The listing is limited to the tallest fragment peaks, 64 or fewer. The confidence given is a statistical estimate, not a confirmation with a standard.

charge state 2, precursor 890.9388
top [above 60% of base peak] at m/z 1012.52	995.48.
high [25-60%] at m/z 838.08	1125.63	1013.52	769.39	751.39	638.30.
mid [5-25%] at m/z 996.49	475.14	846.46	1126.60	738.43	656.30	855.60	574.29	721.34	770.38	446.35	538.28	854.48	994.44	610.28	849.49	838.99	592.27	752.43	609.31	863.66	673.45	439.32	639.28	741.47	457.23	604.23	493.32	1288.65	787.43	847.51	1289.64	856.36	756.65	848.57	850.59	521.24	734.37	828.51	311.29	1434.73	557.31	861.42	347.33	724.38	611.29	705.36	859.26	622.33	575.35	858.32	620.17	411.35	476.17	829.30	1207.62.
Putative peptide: EFTDYIQPNVQVAEK - 90% / EFTDYIPQNVQVAEK - 10%
The order of two neighbouring residues is in doubt.
Elemental formula: C80H121N19O27
Precursor error: -2.7 ppm
Source protein: Methionine ABC transporter, periplasmic binding protein (metQ, Q88RL7)
Residues the ladder does not order: E1-D4, Q7-P8, A13-K15
Annotation under the best match:
347.33: y3
446.35: y4
475.14: b4-H2O
493.32: b4
557.31: y5-NH3
574.29: y5
575.35: y5 isotope
638.30: b5-H2O
639.28: b5-H2O isotope
656.30: b5
673.45: y6
751.39: b6-H2O
752.43: b6-H2O isotope
769.39: b6
787.43: y7
994.44: b8
995.48: y9-NH3
996.49: y9-NH3 isotope
1012.52: y9
1013.52: y9 isotope
1125.63: y10
1126.60: y10 isotope
1207.62: b10
1288.65: y11
1289.64: y11 isotope
1434.73: b12

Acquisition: The analysed material came from Pseudomonas putida KT2440. Recorded for this sample: strain: KT2440; material: PHA granules; medium: M63 nitrogen-limited minimal medium with 15 mM sodium octanoate; time: 24 hours; extract: sucrose gradient granule isolation. Enzyme: trypsin. Fragmentation: CID; instrument: LTQ Orbitrap Velos. The fragment scans are low resolution (about ±0.5 m/z).